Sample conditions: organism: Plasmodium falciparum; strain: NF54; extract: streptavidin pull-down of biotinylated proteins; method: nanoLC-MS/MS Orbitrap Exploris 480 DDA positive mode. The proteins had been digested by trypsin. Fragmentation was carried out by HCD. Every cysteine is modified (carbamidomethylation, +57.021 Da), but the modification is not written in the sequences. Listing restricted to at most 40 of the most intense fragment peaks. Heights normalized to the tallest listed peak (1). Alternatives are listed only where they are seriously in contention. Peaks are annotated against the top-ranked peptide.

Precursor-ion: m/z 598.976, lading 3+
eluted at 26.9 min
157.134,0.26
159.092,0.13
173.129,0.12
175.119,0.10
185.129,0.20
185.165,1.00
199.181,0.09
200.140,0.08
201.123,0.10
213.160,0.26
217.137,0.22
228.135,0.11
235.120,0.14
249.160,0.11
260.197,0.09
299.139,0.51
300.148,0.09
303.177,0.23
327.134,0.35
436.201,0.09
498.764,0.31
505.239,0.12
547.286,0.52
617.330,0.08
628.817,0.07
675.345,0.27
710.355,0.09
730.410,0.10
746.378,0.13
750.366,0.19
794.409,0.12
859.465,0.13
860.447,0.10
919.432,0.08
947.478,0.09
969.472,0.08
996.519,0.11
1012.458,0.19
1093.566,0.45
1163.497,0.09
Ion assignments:
  260.197 y2 +IK
  617.330 y5 +NEN
  730.410 y6 +I
  859.465 y7 +E
  996.519 y8 +H
  498.764 y8++
  1093.566 y9 +P
  547.286 y9++
  628.817 y10++ +Y
  710.355 y11++ +Y
  213.160 b2 +VI
  185.165 a2
  200.140 internal IN-CO
  228.135 internal IN
  235.120 internal PH
  299.139 internal YY-CO
  327.134 internal YY
Potential peptides:
#1 VIYYYPHEINENIK (firm)
Modifications: none
Molecular formula: C85H123N19O24
Monoisotopic mass: 1793.8988 Da
Explained intensity: 58%
Bonds covered: 9 of 13
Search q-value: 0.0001
Precursor neutral mass: 1793.906 Da